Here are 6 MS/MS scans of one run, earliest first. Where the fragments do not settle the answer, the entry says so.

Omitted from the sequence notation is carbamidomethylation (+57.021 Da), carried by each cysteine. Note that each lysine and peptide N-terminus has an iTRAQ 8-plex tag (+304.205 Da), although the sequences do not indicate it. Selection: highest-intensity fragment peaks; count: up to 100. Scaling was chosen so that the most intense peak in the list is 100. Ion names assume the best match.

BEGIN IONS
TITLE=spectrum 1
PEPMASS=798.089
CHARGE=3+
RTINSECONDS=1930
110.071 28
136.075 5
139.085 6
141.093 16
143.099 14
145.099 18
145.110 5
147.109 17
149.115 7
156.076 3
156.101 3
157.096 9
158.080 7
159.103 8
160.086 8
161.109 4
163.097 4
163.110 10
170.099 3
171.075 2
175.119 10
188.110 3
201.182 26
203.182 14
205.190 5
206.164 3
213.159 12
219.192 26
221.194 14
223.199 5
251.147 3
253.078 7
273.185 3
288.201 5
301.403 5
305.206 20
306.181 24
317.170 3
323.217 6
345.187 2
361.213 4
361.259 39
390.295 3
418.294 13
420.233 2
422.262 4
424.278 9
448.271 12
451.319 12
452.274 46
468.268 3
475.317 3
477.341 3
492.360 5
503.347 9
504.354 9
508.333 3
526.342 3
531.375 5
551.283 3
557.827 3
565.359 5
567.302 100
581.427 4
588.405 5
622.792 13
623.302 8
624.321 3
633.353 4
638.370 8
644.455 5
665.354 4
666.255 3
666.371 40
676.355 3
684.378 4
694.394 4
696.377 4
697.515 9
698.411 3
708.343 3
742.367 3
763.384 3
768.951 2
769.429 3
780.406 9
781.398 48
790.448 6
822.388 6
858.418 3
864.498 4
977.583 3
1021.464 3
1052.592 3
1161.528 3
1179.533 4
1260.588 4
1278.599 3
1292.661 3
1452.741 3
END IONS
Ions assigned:
451.319	y1
565.359	y2
864.498	y5
977.583	y6
557.827	y7 2+
763.384	b5
1021.464	b7
1179.533	b9
1278.599	b10
708.343	b11 2+
822.388	b13 2+
1161.528	b9-H2O
1260.588	b10-H2O
110.071	immonium H
Best hit: GGQSEEEASVHLDAINK (0.85)
PTMs: only the fixed ones | Matched intensity: 9% | Bonds covered: 9 of 16

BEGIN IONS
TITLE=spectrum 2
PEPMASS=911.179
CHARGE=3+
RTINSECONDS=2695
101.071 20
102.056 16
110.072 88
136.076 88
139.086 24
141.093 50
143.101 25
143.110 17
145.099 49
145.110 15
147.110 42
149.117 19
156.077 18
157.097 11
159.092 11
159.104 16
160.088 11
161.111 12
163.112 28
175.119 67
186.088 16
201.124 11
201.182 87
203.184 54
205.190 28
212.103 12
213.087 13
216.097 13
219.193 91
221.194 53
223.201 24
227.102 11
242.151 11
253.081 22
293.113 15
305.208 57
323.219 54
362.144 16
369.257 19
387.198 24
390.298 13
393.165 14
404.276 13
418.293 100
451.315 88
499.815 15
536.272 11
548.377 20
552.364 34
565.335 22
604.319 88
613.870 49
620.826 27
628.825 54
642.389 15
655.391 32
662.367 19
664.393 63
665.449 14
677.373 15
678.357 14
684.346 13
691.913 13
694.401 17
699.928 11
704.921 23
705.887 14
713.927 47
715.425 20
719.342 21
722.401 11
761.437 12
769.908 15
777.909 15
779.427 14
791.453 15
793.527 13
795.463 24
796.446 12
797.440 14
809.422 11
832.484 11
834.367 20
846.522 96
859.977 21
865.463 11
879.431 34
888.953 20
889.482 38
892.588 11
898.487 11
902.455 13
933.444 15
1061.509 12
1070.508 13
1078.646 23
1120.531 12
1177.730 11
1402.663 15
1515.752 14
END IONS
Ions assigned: nothing assigned
Best hit: no reliable match

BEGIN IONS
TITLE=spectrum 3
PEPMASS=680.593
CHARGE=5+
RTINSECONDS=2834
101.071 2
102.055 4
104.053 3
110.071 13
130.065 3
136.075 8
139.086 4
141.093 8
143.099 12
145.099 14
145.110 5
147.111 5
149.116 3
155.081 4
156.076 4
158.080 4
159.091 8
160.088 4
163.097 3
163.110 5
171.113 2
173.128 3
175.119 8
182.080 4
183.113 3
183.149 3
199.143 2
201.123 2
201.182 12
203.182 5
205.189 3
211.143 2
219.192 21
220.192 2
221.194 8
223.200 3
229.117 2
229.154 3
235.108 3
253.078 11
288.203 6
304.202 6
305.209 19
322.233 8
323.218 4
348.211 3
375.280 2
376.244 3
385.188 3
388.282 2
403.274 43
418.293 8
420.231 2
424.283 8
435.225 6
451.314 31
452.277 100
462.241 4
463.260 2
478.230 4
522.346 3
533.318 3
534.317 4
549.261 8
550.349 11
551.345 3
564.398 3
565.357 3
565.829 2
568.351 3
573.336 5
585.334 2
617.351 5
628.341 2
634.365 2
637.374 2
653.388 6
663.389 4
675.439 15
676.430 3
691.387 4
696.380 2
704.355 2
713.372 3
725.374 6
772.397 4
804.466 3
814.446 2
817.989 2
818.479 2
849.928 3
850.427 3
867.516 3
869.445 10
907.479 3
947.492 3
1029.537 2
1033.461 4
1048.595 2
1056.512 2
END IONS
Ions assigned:
451.314	y1
617.351	y9 2+
533.318	b2
634.365	b3
691.387	b4
804.466	b5
675.439	b7 2+
817.989	b10 2+
867.516	b11 2+
663.389	a4
102.055	immonium E
104.053	immonium M
305.209	cleaved tag
534.317	b2 13C
Best hit: VETGILKPGMVVNFAPTGPTTEVK selected as M+1 (0.40); or VETGILKPGMVVN[Deamidated]FAPTGPTTEVK (0.40)
The extra dalton could be deamidation or an isotope peak.

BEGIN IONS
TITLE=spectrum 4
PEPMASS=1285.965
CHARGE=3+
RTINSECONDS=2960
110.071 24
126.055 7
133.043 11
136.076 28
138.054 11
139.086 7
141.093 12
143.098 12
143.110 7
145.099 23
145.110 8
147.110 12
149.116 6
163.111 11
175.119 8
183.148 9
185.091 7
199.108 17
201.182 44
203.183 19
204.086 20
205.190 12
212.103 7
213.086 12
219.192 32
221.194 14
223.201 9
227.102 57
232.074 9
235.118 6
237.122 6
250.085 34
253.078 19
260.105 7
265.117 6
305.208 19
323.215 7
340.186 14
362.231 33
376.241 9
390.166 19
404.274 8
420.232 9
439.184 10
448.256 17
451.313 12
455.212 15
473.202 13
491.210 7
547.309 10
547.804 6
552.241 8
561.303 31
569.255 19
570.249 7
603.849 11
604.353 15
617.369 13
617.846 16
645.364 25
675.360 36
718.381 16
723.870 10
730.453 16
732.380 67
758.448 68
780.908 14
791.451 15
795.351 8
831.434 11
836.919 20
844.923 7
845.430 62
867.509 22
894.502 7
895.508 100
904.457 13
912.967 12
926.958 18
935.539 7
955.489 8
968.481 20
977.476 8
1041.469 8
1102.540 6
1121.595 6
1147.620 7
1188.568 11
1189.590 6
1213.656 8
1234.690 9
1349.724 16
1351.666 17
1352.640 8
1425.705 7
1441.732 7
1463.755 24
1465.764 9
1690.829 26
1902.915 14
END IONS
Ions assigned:
250.085	y2
1690.829	y11
1902.915	y13
362.231	b1
645.364	b3
758.448	b4
895.508	b5
448.256	b5 2+
1121.595	b7
561.303	b7 2+
1234.690	b8
617.846	b8 2+
1349.724	b9
675.360	b9 2+
1463.755	b10
732.380	b10 2+
780.908	b11 2+
845.430	b12 2+
926.958	b13 2+
977.476	b14 2+
232.074	y2-H2O
723.870	b10-NH3 2+
836.919	b12-NH3 2+
968.481	b14-H2O 2+
617.369	a3
730.453	a4
867.509	a5
185.091	internal PD-CO
199.108	internal TP
212.103	internal NP
213.086	internal PD
227.102	internal PE
235.118	internal HP
237.122	internal YT-CO
260.105	internal VC
265.117	internal YT
340.186	internal PEI
390.166	internal PEY
439.184	internal PDPE
455.212	internal PEID
491.210	internal PEYT
569.255	internal PEIDN
110.071	immonium H
133.043	immonium C(cam)
136.076	immonium Y
Best hit: GPWIHPEIDNPEYTPDPEIYKYDEVCA (0.99)
PTMs: only the fixed ones | Matched intensity: 61% | Bonds covered: 14 of 26

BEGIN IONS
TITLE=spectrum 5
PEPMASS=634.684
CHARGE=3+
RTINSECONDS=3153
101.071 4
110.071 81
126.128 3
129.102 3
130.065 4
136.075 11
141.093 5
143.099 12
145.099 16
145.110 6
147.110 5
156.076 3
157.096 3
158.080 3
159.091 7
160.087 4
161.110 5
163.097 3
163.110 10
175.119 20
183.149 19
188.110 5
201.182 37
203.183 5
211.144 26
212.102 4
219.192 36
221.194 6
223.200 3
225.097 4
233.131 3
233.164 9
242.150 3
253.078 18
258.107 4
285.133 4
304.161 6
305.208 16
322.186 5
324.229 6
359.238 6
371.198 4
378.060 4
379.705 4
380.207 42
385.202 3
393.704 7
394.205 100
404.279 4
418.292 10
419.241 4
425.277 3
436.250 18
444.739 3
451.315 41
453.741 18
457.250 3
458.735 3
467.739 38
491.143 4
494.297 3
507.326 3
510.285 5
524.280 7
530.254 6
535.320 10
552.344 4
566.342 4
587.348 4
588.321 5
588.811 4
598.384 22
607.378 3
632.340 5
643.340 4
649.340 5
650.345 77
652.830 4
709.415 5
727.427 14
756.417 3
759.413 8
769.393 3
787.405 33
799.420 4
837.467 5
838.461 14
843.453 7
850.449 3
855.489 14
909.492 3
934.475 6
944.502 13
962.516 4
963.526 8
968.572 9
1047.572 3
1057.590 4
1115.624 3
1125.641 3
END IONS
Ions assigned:
451.315	y1
598.384	y2
727.427	y3
855.489	y4
968.572	y5
1115.624	y6
436.250	b1
535.320	b2
650.345	b3
787.405	b4
394.205	b4 2+
934.475	b5
467.739	b5 2+
524.280	b6 2+
652.830	b8 2+
709.415	y3-H2O
837.467	y4-H2O
838.461	y4-NH3
419.241	y4-H2O 2+
632.340	b3-H2O
769.393	b4-H2O
385.202	b4-H2O 2+
458.735	b5-H2O 2+
507.326	a2
759.413	a4
242.150	internal IQ
258.107	internal QE
285.133	internal HF
101.071	immonium Q
110.071	immonium H
Best hit: MVN[Deamidated]HFIQEFK (0.99)
PTMs: deamidation on N3 | Matched intensity: 50% | Bonds covered: 9 of 9

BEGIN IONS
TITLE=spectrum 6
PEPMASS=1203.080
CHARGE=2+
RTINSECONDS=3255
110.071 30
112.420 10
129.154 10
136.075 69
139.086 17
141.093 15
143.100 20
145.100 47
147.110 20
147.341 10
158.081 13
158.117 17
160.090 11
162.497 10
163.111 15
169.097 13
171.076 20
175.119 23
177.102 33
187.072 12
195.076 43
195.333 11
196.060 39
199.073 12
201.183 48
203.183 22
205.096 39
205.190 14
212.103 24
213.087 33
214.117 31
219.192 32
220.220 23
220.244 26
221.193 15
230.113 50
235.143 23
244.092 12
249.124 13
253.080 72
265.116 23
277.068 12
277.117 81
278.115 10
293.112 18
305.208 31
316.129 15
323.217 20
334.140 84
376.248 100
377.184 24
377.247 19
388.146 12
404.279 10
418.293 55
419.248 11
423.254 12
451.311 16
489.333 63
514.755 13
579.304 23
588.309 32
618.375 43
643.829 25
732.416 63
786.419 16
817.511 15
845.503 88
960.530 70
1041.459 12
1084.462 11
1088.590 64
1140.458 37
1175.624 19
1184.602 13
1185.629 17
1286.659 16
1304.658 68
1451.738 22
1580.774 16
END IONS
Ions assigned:
230.113	y2
376.248	b1
489.333	b2
618.375	b3
732.416	b4
845.503	b5
960.530	b6
1088.590	b7
1175.624	b8
1304.658	b9
1451.738	b10
1580.774	b11
212.103	y2-H2O
213.087	y2-NH3
1084.462	y9-NH3
1286.659	b9-H2O
817.511	a5
316.129	internal FEG-H2O
334.140	internal FEG
377.184	internal YVN
136.075	immonium Y
Best hit: AIENIDQSEFEGFEYVNP (0.99)
PTMs: only the fixed ones | Matched intensity: 42% | Bonds covered: 12 of 17

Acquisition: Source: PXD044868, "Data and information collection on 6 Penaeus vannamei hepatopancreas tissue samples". Source species: Penaeus vannamei. Sample details: material: hepatopancreas; treatment: white spot syndrome virus infection; time: 12 h post infection. Digestion protease: trypsin. The instrument used was Q Exactive HF.